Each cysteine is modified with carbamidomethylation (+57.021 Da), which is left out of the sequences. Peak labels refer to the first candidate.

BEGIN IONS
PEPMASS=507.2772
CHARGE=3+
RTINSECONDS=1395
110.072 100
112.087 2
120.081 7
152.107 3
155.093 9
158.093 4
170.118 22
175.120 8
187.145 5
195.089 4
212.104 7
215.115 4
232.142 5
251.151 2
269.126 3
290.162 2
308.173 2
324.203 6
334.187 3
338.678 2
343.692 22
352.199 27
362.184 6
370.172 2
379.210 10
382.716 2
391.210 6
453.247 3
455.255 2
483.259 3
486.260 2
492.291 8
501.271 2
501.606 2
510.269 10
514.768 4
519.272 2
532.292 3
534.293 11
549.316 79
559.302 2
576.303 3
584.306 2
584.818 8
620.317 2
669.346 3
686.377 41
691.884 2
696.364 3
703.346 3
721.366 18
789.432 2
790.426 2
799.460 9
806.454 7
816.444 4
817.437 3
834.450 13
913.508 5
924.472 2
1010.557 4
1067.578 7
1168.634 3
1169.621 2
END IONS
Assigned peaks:
y_1 +R	175.120
y_2 +G	232.142
y_3 +F	379.210
y_4 +L	492.291
y_5 +G	549.316
y_6 +H	686.377
y_6^2	343.692
y_7 +L	799.460
y_8 +N	913.508
y_9 +P	1010.557
y_10 +G	1067.578
y_10^2	534.293
y_11 +T	1168.634
y_11^2	584.818
y_12^2 +K[hydroxyisobutyryl]	691.884
b_2 +HK[hydroxyisobutyryl]	352.199
b_3 +T	453.247
b_4 +G	510.269
b_6 +PN	721.366
b_7 +L	834.450
b_8^2 +H	486.260
b_9^2 +G	514.768
y_1-17	158.093
y_2-17	215.115
y_3-17	362.184
y_5-17	532.292
y_6-17	669.346
y_11-17^2	576.303
b_2-18	334.187
b_7-18	816.444
a_2	324.203
a_7	806.454
precursor-18^3	501.271
precursor-17^3	501.606
int. HG	195.089
int. PN	212.104
int. LH	251.151
int. GPN	269.126
int. LHG	308.173
int. TGPN	370.172
int. PNLHG	519.272
immonium H	110.072
immonium R-17	112.087
immonium F	120.081
Peptide call: HK[hydroxyisobutyryl]TGPNLHGLFGR
Certainty: highly likely, 90%
Chemical formula: C68H106N22O18
Theoretical neutral mass: 1518.8055 Da
Precursor mass error: +2.8 ppm
Explained intensity: 86%
Bond coverage: 12 of 12
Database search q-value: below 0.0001
Neutral mass: 1518.810 Da
Order taken from the database: none

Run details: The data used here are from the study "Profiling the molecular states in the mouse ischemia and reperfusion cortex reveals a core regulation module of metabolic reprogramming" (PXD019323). The sample material stems from Mus musculus. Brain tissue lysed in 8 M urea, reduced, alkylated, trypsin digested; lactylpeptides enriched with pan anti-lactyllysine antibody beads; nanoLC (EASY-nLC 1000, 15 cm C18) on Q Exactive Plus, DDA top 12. Cleavage enzyme: trypsin. Which instrument and fragmentation? Q Exactive Plus and HCD.